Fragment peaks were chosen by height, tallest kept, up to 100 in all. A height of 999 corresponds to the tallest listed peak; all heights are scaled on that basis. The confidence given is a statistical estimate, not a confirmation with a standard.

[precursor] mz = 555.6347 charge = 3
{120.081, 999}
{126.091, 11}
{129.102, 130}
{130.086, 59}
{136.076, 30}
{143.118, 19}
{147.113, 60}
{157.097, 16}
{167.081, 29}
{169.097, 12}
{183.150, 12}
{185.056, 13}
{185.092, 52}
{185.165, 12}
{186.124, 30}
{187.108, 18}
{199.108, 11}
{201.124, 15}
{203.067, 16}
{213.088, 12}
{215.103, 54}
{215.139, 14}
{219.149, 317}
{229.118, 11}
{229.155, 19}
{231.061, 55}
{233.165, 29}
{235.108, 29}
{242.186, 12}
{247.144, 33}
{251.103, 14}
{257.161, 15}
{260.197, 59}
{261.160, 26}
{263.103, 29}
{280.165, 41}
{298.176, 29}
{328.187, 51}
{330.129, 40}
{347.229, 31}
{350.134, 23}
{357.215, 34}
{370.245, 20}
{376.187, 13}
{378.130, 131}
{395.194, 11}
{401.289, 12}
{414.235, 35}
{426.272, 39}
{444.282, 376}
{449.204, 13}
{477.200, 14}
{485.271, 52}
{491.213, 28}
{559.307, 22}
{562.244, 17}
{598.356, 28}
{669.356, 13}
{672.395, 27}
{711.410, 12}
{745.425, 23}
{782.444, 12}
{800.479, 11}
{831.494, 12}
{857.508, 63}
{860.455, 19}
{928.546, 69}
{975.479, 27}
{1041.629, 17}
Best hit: FVDDFLAGKIDPSIK
Reliability: near certain
Bond coverage: 12 of 14 | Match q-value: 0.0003 | Precursor neutral mass: 1663.882 Da
Explained peaks:
m/z 120.081: immonium F
m/z 444.282: y4
m/z 219.149: a2
m/z 378.130: int(DDF)
m/z 129.102: y1-H2O
m/z 928.546: y9
m/z 857.508: y8
m/z 147.113: y1
m/z 260.197: y2
m/z 130.086: y1-NH3
m/z 231.061: int(DD)
m/z 215.103: int(VD)
m/z 185.092: int(PS)
m/z 328.187: y6-NH3^2
m/z 280.165: int(PSI-H2O)
m/z 330.129: int(VDD)
m/z 426.272: y4-H2O
m/z 414.235: int(GKID)
m/z 357.215: int(KID)
m/z 247.144: b2
m/z 347.229: y3
m/z 186.124: int(GK)
m/z 167.081: int(PS-H2O)
m/z 233.165: int(FL-CO)
m/z 298.176: int(PSI)
m/z 235.108: int(DF-CO)
m/z 263.103: int(DF)
m/z 491.213: int(DDFL)
m/z 672.395: y6
m/z 261.160: int(FL)
m/z 559.307: y5
m/z 370.245: int(LAGK)
m/z 187.108: int(VD-CO)
m/z 1041.629: y10
m/z 157.097: int(PS-CO)
m/z 203.067: int(DD-CO)
m/z 201.124: int(SI)
m/z 257.161: int(AGK)
m/z 477.200: b4
m/z 376.187: int(DFL)
m/z 449.204: a4
m/z 213.088: int(DP)
m/z 242.186: y2-H2O
m/z 229.118: int(ID)
m/z 800.479: y7

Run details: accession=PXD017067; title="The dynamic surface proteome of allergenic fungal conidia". Experimental condition: organism: Alternaria alternata; material: resting conidia. enzyme=trypsin. Data were collected on Q Exactive.